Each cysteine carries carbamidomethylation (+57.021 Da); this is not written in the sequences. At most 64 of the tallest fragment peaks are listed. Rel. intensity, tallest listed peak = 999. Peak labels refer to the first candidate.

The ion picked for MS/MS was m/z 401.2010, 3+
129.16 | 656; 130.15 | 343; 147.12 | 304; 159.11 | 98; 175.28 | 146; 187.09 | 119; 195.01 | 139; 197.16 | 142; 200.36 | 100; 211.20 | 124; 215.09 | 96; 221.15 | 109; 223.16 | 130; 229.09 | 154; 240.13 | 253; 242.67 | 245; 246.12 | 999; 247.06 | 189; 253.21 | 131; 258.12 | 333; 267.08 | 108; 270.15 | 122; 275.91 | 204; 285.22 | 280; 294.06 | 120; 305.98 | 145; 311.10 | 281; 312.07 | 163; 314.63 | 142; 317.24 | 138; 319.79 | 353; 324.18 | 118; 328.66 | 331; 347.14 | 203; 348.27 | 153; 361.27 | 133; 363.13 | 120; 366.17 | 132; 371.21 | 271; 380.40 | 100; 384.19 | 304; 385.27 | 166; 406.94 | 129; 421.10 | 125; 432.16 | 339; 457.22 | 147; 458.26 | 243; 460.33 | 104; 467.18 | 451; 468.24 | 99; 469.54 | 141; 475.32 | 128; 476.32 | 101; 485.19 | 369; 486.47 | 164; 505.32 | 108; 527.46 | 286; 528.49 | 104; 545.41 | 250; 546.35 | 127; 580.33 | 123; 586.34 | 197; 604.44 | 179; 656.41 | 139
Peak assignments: {"147.12": "y1 +K", "347.14": "y3 +AE", "475.32": "y4 +Q", "604.44": "y5 +E", "285.22": "b2 +M[Oxidation]H", "384.19": "b3 +V", "485.19": "b4 +T", "129.16": "y1-H2O", "267.08": "b2-H2O", "366.17": "b3-H2O", "467.18": "b4-H2O", "468.24": "b4-H2O iso1"}
Call: M[Oxidation]HVTIEQAEK (0.99)
Modifications: oxidation on M1
Theoretical neutral mass: 1200.5809 Da
Intensity explained: 25%
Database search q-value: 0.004
Neutral mass: 1200.581 Da
Stretches of unproven order: M1-H2, A8-E9

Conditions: Biological source: Methylorubrum extorquens PA1. Recorded for this sample: strain: PA1; material: bacterial cells. Proteolysis: trypsin. MS/MS on Orbitrap Fusion, fragmentation by HCD. Fragment tolerance: 0.5 m/z.